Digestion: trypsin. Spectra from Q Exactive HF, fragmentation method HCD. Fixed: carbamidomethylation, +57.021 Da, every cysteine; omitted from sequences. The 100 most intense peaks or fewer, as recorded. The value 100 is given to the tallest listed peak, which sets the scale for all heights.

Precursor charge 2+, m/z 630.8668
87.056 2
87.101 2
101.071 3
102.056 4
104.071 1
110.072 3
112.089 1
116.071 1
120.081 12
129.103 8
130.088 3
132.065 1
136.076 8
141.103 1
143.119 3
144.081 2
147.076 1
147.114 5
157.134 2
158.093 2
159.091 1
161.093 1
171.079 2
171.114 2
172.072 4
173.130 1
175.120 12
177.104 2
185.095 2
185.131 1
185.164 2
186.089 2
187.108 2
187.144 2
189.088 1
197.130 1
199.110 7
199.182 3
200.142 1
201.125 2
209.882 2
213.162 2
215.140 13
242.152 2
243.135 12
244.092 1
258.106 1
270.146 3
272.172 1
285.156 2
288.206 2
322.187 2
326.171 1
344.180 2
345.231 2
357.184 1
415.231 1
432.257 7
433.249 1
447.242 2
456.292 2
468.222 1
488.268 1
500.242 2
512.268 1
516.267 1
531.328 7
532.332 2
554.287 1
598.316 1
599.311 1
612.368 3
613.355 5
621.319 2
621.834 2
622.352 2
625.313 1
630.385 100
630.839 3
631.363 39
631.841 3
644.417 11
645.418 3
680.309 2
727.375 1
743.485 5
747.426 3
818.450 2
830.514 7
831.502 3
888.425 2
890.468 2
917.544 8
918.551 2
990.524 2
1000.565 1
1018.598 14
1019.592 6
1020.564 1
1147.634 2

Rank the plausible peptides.
LQ[Deamidated]TSSVLVSGLR (99%)

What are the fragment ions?
1018.60 y10, 215.14 a2, 175.12 y1, 243.14 b2, 644.42 y6, 917.54 y9, 531.33 y5, 830.51 y8, 432.26 y4, 743.49 y7, 645.42 y6 isotope, 918.55 y9 isotope, 288.21 y2, 344.18 b3, 345.23 y3, 532.33 y5 isotope, 158.09 y1-NH3, 622.35 precursor-NH3 2+, 500.24 b5-H2O, 1147.63 y11, 599.31 b6-H2O, 1000.57 y10-H2O, 415.23 y4-NH3, 112.09 R-NH3 immonium, 326.17 b3-H2O

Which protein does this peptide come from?
Ubiquitin-like modifier-activating enzyme 1 (UBA1, P22314), residues 70 to 81.